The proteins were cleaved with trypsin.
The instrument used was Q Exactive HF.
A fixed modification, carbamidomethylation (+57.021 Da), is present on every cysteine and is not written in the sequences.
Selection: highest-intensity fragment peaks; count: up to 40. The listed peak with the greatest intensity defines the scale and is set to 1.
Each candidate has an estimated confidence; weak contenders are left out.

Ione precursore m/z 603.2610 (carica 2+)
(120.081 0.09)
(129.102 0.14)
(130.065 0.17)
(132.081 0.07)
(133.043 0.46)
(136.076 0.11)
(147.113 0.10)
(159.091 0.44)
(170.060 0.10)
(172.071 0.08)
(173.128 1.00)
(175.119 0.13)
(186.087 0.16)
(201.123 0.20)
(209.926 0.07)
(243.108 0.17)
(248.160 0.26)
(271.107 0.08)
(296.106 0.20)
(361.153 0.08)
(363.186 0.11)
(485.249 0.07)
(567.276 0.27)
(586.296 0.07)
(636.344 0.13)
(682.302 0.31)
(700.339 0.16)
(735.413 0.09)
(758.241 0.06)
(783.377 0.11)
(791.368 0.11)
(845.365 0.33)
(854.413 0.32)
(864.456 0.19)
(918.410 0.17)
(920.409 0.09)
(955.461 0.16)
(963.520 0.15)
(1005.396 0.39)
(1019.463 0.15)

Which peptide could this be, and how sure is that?
SICYDGFDTK
Est. probability: 0.99

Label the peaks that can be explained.
imm. F at 120.081; y1-18 at 129.102; imm. C(cam) at 133.043; imm. Y at 136.076; y1 at 147.113; a2 at 173.128; b2 at 201.123; y2 at 248.160; b3 at 361.153; y3 at 363.186; y5 at 567.276; y6 at 682.302; y7 at 845.365; y8 at 1005.396

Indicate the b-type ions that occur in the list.
b2 and b3.

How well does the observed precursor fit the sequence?
With a calculated m/z of 603.2608, the error comes to +0.3 ppm.

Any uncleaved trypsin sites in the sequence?
The peptide contains none.

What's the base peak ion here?
That peak, m/z 173.128, is a2: the first 2 residues (SI), charge 1+, minus CO.